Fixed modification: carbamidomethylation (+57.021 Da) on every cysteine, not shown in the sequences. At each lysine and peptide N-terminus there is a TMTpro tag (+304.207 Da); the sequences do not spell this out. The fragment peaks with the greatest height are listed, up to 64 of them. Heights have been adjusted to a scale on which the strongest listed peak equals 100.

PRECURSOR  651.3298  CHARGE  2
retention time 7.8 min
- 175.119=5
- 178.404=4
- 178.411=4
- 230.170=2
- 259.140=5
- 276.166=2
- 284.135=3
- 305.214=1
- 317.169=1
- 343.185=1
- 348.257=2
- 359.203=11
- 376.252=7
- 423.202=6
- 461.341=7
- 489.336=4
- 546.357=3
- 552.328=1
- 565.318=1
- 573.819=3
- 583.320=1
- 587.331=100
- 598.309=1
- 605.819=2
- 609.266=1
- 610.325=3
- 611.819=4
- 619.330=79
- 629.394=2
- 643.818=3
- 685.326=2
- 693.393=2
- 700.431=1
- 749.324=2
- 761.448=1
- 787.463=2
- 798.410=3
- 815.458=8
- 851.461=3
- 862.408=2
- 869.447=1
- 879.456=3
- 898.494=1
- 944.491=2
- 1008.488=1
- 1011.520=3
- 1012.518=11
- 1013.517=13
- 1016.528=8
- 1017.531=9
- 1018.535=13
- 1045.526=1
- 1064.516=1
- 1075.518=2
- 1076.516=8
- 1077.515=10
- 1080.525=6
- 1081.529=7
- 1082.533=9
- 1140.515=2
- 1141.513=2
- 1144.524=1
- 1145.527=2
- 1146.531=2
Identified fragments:
- y1, 175.119
- y2-17, 259.140
- y2, 276.166
- cleaved tag, 305.214
- a1, 348.257
- y3-64, 359.203
- b1, 376.252
- y3, 423.202
- a2, 461.341
- b2, 489.336
- b3, 546.357
- y5, 609.266
- parent-64^2+, 619.330
- b4-64, 629.394
- b4, 693.393
- b5-64, 700.431
- y7-64, 749.324
- b6-64, 815.458
- a6, 851.461
- y8-64, 862.408
- b6, 879.456
- b7-18, 1008.488
Possible sequences: {"AIGM(ox)ADM(ox)TR": "90%"}
PTMs: oxidation on M4 and oxidation on M7
Molecular formula: C46[13C]7H93N13[15N]2O18S2
Monoisotopic mass: 1300.6440 Da
Mass error: +0.8 ppm
Intensity explained: 38%
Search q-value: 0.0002
Measured neutral mass: 1300.645 Da
Stretches of unproven order: A5-D6

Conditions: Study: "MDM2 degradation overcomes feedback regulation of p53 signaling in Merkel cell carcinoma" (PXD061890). Sample: Homo sapiens. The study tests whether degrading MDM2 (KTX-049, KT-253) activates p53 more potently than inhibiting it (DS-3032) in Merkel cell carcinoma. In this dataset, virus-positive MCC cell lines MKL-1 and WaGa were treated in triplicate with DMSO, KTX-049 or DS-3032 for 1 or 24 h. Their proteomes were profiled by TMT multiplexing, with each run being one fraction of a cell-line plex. The peptides come from proteins digested with trypsin. How were the spectra acquired? On Orbitrap Fusion Lumos, using HCD.